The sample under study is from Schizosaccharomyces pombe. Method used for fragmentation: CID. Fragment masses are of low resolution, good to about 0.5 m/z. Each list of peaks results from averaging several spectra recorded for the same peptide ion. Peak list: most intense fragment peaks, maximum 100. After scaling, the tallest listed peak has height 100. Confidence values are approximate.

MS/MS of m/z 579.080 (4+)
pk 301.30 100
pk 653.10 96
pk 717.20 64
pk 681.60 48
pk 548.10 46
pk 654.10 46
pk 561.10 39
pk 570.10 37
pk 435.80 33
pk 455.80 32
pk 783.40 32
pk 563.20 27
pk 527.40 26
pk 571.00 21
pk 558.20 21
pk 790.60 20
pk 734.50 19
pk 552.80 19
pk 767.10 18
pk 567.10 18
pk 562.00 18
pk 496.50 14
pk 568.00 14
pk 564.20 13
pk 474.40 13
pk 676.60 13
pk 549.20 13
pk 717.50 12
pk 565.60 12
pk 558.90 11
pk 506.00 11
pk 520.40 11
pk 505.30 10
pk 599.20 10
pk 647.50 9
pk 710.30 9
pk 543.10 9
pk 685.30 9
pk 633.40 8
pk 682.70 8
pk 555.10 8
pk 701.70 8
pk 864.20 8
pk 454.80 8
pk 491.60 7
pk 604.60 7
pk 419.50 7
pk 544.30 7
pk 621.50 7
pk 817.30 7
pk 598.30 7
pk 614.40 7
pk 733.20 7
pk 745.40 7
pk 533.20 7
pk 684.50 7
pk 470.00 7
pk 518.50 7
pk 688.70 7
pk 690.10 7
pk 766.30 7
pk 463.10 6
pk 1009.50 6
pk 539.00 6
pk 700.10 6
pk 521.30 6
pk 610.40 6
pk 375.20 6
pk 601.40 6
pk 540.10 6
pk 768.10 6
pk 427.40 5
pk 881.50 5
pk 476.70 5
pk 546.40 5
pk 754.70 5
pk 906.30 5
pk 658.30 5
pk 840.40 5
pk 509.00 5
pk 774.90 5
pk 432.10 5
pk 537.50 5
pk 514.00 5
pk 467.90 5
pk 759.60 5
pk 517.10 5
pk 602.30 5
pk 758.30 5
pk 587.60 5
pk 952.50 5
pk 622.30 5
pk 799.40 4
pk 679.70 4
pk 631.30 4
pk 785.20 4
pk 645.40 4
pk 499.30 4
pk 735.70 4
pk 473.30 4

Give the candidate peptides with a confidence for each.
IKDYLTM(ox)AGPLGVTHLLVLSR (confidence 99%)

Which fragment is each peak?
375.20,y3
474.40,y4
548.10,y10^2
653.10,y12^2
435.80,y12^3
681.60,y13^2
717.20,y14^2
790.60,y15^2
561.10,y16^3
520.40,b4
633.40,b5
734.50,b6
881.50,b7
952.50,b8
1009.50,b9
505.30,b9^2

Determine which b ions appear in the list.
b4, b5, b6, b7, b8 and b9.

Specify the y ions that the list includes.
y3, y4, y10, y12, y13, y14, y15 and y16.